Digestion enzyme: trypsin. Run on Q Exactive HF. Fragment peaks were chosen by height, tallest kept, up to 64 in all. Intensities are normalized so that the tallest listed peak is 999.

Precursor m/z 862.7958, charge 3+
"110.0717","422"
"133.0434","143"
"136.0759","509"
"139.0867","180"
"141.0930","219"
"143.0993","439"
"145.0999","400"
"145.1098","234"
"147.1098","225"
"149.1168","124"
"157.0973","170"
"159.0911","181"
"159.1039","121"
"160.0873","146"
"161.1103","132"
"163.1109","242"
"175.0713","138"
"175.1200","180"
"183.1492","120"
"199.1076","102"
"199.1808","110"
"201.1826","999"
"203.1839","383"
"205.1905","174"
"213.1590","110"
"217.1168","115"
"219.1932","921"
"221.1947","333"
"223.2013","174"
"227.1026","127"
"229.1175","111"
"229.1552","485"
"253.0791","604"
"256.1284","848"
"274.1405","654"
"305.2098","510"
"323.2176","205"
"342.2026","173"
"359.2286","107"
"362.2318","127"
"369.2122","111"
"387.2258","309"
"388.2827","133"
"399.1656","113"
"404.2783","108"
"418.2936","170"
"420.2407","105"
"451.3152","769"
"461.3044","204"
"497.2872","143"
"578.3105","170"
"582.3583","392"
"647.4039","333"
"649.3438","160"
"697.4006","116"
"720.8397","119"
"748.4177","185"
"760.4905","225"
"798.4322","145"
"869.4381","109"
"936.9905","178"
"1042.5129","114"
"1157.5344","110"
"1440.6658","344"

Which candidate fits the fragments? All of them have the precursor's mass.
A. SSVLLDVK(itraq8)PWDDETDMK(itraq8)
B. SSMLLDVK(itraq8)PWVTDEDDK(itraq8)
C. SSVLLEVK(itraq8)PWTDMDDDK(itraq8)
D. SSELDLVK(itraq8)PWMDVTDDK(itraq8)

It is A, SSVLLDVK(itraq8)PWDDETDMK(itraq8).

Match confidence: very high
Peaks accounted for:
  451.3152 y1
  582.3583 y2
  798.4322 y4
  1042.5129 y6
  1157.5344 y7
  1440.6658 y9
  720.8397 y9++
  936.9905 y10++
  175.0713 b2
  274.1405 b3
  387.2258 b4
  256.1284 b3-H2O
  369.2122 b4-H2O
  359.2286 a4
  342.2026 int(LLD)
  399.1656 int(PWD)
  647.4039 int(DVK(itraq8))
  760.4905 int(LDVK(itraq8))
  159.0911 imm. W